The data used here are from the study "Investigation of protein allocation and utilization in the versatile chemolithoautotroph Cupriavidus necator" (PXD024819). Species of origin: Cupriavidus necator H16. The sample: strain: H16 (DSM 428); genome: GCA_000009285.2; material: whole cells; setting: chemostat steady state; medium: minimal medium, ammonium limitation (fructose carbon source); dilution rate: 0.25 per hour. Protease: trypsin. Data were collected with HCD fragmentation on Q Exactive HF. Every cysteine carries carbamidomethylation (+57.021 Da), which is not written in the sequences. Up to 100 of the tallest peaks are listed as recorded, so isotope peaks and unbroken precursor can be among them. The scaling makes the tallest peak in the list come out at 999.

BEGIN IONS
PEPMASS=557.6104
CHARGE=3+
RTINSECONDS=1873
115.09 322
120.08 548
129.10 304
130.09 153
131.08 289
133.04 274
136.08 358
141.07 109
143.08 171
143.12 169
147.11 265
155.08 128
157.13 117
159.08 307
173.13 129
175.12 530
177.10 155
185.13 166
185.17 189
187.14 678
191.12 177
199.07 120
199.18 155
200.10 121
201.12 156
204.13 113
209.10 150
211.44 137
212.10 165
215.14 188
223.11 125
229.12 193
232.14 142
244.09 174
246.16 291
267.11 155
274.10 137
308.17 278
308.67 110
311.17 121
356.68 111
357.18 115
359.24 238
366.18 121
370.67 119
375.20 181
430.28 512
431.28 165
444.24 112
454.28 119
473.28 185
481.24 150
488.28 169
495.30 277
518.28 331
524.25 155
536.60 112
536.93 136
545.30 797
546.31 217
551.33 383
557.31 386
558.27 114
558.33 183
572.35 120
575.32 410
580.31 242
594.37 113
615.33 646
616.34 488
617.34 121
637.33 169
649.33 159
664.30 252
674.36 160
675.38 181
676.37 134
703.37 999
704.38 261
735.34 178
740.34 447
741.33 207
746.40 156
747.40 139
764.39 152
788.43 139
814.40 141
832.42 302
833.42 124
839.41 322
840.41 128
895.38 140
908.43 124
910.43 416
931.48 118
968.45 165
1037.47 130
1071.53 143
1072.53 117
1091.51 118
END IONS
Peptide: TIEHVCVESADALAR
Certainty: 0.99
Molecular formula: C69H115N21O25S
Error: +0.0 ppm
Intensity explained: 36%
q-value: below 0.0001
Protein: PHA-granule associated protein 4 (H16_A1684, Q0KB08)
Species: Cupriavidus necator
Order not shown by the fragments: T1-I2, E3-H4, S9-A10
Interpreted peaks: {"703.37": "y7", "545.30": "y5", "187.14": "a2", "175.12": "y1", "430.28": "y4", "740.34": "b6", "839.41": "b7", "832.42": "y8", "246.16": "y2", "133.04": "immonium C(cam)", "704.38": "y7 13C", "580.31": "b5", "359.24": "y3", "546.31": "y5 13C", "741.33": "b6 13C", "215.14": "b2", "431.28": "y4 13C", "968.45": "b8", "481.24": "b4", "814.40": "y8-H2O", "274.10": "int. SAD", "1037.47": "b9-H2O", "840.41": "b7 13C", "833.42": "y8 13C", "366.18": "int. EHV", "370.67": "b6++", "1091.51": "y10", "931.48": "y9"}